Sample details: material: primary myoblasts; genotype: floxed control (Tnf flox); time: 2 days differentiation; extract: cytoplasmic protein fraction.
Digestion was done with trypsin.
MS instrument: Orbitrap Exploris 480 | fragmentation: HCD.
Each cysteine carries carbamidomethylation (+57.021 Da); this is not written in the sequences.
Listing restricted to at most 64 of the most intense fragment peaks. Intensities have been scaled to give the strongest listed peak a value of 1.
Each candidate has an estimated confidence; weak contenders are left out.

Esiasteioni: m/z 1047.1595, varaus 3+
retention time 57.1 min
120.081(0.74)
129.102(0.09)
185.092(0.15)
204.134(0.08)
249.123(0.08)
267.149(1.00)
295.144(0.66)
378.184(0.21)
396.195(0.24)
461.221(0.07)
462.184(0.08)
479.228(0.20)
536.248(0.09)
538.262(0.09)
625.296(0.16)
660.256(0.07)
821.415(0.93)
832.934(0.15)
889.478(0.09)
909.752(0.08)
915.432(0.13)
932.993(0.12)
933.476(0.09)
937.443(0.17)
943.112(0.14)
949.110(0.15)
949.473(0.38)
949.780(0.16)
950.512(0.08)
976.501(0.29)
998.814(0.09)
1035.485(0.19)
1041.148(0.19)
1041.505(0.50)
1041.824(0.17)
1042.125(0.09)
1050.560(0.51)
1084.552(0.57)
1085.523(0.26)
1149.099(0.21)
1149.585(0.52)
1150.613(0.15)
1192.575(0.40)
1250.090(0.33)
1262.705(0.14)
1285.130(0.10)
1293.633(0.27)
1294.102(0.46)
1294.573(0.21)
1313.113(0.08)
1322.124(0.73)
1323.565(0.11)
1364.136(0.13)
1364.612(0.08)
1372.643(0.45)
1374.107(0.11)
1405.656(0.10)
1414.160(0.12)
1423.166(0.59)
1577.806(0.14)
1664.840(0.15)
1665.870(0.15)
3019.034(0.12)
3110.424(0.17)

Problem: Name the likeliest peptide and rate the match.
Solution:
* FFTTGSDSESESSLSGEELVTKPVSGNYGK (confident, 99%)

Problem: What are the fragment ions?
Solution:
m/z 204.13: y2
m/z 538.26: y5
m/z 625.30: y6
m/z 821.42: y8
m/z 1050.56: y10
m/z 1262.71: y12
m/z 1577.81: y15
m/z 1664.84: y16
m/z 832.93: y16²⁺
m/z 889.48: y17²⁺
m/z 932.99: y18²⁺
m/z 976.50: y19²⁺
m/z 1084.55: y21²⁺
m/z 1192.58: y23²⁺
m/z 1250.09: y24²⁺
m/z 1322.12: y26²⁺
m/z 1372.64: y27²⁺
m/z 915.43: y27³⁺
m/z 1423.17: y28²⁺
m/z 949.11: y28³⁺
m/z 295.14: b2
m/z 396.20: b3
m/z 129.10: y1-H2O
m/z 1313.11: y26-H2O²⁺
m/z 1364.14: y27-NH3²⁺
m/z 1414.16: y28-H2O²⁺
m/z 378.18: b3-H2O
m/z 479.23: b4-H2O
m/z 536.25: b5-H2O
m/z 267.15: a2
m/z 1041.15: precursor-H2O³⁺
m/z 249.12: int(FT)
m/z 120.08: immonium F